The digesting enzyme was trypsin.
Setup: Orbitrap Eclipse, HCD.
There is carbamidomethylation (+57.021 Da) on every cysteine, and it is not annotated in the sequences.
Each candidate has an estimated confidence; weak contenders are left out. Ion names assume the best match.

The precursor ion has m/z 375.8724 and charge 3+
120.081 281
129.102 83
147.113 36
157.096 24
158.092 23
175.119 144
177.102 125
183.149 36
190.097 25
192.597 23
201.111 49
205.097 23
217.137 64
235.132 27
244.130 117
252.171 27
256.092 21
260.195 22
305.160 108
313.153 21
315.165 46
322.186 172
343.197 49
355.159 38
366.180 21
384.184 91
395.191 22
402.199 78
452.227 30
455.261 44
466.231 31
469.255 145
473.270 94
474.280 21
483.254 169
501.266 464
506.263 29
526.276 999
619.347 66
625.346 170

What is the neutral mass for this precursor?
1124.595 Da; that is (m/z − 1.00728) times 3.

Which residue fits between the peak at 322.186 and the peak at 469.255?
Gap 147.069: phenylalanine (F), residue mass 147.068.

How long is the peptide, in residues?
The peptide is 10 residues long.

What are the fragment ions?
Imm-F = 120.081; int. VG-CO = 129.102; int. VG = 157.096; y1-NH3 = 158.092; y1 = 175.119; int. GF-CO = 177.102; b4-H2O++ = 192.597; int. GF = 205.097; y3++ = 235.132; b2 = 244.130; y2-NH3 = 305.160; b3 = 315.165; y2 = 322.186; int. SVVG = 343.197; b4-H2O = 384.184; b4 = 402.199; y3-NH3 = 452.227; y3 = 469.255; a5 = 473.270; b5-H2O = 483.254; b5 = 501.266; y4 = 526.276; y5 = 625.346

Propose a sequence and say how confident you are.
KDASVVGFFR, probability 0.99

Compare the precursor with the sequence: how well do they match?
The error is -2.2 ppm, given a calculated m/z of 375.8732.